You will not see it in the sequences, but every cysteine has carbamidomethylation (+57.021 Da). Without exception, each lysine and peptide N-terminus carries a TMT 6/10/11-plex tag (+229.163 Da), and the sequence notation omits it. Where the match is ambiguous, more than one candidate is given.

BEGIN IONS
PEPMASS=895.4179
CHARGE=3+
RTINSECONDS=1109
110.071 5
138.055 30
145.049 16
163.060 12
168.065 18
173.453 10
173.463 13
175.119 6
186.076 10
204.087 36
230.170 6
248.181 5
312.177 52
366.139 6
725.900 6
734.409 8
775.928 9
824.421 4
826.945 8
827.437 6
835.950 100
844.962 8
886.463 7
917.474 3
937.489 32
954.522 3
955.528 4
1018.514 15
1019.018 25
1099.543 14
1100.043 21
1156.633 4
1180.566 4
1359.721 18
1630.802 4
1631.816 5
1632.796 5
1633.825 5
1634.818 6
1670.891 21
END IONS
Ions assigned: 835.950 [Y1^2]; 312.177 [y2]; 204.087 [oxonium HexNAc]; 937.489 [Y2^2]; 138.055 [oxonium HexNAc fragment]; 1019.018 [Y3^2 13C]; 1670.891 [Y1]; 1100.043 [Y4^2 13C]; 168.065 [oxonium HexNAc-2H2O]; 1018.514 [Y3^2]; 1099.543 [Y4^2]; 186.076 [oxonium HexNAc-H2O]; 734.409 [Y0^2]; 175.119 [y1]; 366.139 [oxonium HexHexNAc]; 230.170 [tag ion]; 110.071 [imm. H]; 1156.633 [b8]; 1180.566 [Y5^2]
Top hit: EQIN[+1216.4229]ITLDHR
ID confidence: 90%
Modifications: an N-glycan of composition HexNAc2Hex5 on N4
Theoretical neutral mass: 2683.2273 Da
Matched intensity: 72%
Bond coverage: 2 of 9

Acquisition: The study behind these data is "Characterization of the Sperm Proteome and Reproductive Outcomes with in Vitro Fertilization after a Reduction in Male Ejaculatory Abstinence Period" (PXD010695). Organism of origin: Homo sapiens. Recorded for this sample: material: sperm from semen; clinical group: normal. The digestion used trypsin. The mass spectrometer used was Orbitrap Fusion, with HCD as the fragmentation method.